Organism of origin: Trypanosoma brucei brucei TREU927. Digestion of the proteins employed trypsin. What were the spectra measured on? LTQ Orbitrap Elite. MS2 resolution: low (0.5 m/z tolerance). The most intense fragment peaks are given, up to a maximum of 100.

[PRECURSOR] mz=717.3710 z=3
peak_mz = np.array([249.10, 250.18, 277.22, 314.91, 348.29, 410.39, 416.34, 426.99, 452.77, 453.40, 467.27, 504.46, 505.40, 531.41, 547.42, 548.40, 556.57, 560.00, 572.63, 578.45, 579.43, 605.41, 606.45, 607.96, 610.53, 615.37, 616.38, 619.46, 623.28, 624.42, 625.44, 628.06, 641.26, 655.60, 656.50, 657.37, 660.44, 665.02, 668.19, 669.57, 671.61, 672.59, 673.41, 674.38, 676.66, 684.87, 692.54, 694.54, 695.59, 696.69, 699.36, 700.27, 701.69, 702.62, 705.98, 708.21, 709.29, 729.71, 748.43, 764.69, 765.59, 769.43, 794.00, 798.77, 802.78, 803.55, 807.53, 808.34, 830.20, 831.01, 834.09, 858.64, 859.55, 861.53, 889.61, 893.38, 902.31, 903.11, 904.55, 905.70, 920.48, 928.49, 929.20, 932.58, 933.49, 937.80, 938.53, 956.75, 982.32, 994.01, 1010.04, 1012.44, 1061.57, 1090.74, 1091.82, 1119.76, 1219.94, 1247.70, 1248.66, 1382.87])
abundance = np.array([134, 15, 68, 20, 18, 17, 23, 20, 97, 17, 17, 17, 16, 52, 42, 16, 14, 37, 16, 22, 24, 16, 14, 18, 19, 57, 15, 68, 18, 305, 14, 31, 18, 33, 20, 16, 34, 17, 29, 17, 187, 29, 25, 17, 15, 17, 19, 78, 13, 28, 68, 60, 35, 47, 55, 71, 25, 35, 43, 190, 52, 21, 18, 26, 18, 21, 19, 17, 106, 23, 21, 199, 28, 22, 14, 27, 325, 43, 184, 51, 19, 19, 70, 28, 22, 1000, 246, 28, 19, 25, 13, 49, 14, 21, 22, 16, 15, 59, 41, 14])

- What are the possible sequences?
  YLASGMSVSVPENLEELRR
Confidence: 99%
Close rivals: none found

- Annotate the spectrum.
  249.10 a2
277.22 b2
578.45 y9^2
628.06 y10^2
671.61 y11^2
764.69 y13^2
830.20 y14^2
858.64 y15^2
902.31 y16^2
937.80 y17^2
994.01 y18^2

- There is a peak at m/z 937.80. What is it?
  For m/z 937.80, the assignment is y17^2: the last 17 residues (ASGMSVSVPENLEELRR), charge 2+.

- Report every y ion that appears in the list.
  y9, y10, y11, y13, y14, y15, y16, y17 and y18.